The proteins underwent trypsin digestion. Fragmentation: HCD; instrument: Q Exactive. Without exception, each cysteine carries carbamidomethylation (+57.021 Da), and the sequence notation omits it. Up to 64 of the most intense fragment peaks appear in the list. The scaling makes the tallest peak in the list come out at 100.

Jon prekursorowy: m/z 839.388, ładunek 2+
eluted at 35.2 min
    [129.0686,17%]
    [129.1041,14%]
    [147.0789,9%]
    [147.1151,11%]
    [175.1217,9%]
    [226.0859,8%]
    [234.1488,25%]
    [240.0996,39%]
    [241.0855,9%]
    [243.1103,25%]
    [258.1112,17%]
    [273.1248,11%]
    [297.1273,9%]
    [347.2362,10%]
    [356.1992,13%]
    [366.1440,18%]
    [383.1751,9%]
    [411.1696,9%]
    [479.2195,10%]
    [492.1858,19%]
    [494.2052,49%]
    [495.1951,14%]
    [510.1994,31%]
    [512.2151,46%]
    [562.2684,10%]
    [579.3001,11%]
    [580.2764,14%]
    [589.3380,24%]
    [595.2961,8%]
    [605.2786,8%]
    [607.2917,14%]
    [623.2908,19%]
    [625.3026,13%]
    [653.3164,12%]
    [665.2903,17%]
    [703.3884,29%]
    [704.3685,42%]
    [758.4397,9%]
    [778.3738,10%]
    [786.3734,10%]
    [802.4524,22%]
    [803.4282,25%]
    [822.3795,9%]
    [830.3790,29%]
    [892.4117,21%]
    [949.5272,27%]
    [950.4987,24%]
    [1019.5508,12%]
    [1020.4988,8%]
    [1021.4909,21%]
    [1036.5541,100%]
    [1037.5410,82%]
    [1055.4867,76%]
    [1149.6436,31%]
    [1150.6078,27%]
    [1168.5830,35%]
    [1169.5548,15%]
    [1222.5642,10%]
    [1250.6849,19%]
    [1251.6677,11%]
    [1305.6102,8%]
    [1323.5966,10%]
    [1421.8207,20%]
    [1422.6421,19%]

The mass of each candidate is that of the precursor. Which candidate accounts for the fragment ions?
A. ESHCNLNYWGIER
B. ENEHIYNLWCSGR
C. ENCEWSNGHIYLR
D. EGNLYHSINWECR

B, that is, ENEHIYNLWCSGR. Matching the b and y ions to the spectrum gives 1 for A, 8 for B, 2 for C and 1 for D.

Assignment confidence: 0.99
Explained peaks: y1 175.1217 | y5 665.2903 | y6 778.3738 | y7 892.4117 | y8 1055.4867 | y9 1168.5830 | y10 1305.6102 | y10²⁺ 653.3164 | b4 510.1994 | b5 623.2908 | b2-H2O 226.0859 | b4-H2O 492.1858 | b5-H2O 605.2786 | prec-H2O²⁺ 830.3790